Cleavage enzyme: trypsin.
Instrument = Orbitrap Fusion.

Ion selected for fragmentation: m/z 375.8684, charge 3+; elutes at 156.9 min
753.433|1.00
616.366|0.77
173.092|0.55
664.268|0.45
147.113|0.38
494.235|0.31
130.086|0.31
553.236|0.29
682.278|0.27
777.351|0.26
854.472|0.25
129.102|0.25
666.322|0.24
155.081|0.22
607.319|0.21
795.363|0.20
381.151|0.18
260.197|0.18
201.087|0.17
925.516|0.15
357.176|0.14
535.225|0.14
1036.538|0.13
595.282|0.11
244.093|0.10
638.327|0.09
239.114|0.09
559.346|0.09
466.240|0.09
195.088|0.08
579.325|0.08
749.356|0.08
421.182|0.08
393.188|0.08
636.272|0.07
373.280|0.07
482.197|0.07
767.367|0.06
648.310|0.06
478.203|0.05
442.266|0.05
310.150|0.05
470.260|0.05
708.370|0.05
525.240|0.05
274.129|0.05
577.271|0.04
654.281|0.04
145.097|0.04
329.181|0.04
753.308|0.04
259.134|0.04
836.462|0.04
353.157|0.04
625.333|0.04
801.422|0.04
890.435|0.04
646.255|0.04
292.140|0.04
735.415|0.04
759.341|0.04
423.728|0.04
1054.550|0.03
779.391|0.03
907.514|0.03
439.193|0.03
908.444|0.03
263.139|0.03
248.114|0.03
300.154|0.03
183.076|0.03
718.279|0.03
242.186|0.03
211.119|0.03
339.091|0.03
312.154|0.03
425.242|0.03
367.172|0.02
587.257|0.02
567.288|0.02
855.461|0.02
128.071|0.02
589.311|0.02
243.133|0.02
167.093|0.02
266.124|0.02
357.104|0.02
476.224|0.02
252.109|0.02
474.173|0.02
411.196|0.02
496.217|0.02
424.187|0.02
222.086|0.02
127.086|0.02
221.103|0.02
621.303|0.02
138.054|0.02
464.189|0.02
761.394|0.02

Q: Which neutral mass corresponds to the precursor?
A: That works out to 1124.583 Da: (m/z − 1.00728) × 3.

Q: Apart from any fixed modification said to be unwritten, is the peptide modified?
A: No.

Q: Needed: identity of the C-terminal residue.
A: Residue: lysine (K).

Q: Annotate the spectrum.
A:
* 147.113 = y1
* 260.197 = y2
* 373.280 = y3
* 559.346 = y5
* 616.366 = y6
* 854.472 = y8
* 925.516 = y9
* 1054.550 = y10
* 201.087 = b2
* 753.308 = b8
* 129.102 = y1-H2O
* 130.086 = y1-NH3
* 242.186 = y2-H2O
* 735.415 = y7-H2O
* 836.462 = y8-H2O
* 1036.538 = y10-H2O
* 183.076 = b2-H2O
* 173.092 = a2
* 167.093 = internal HG-CO
* 195.088 = internal HG
* 211.119 = internal TH-CO
* 221.103 = internal TH-H2O
* 239.114 = internal TH
* 243.133 = internal EL
* 244.093 = internal GGE
* 252.109 = internal HGG
* 292.140 = internal ATH-H2O
* 300.154 = internal GEL
* 310.150 = internal ATH
* 353.157 = internal THGG
* 357.176 = internal GGEL
* 367.172 = internal ATHG
* 381.151 = internal HGGE
* 439.193 = internal EATH

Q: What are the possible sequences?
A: AEATHGGELLK
Match probability: 99%